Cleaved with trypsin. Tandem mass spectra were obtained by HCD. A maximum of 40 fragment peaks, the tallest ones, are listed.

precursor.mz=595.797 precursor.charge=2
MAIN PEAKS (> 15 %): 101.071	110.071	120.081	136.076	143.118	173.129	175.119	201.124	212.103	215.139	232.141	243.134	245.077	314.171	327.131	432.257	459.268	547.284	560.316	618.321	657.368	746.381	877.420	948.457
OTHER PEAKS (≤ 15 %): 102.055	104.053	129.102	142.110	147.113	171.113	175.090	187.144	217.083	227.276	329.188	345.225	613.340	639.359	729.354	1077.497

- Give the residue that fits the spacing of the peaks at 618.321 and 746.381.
  They sit 128.060 apart, and that matches glutamine (Q) (residue mass 128.059).

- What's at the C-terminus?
  Arginine (R).

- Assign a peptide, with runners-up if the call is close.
  1. LEAMQADSGIR: 0.99

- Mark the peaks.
  175.12: y1+; 345.23: y3+; 432.26: y4+; 547.28: y5+; 618.32: y6+; 746.38: y7+; 877.42: y8+; 948.46: y9+; 1077.50: y10+; 243.13: b2+; 314.17: b3+; 729.35: y7-NH3+; 215.14: a2+; 143.12: int(GI-CO); 171.11: int(GI); 101.07: immonium Q; 102.06: immonium E; 104.05: immonium M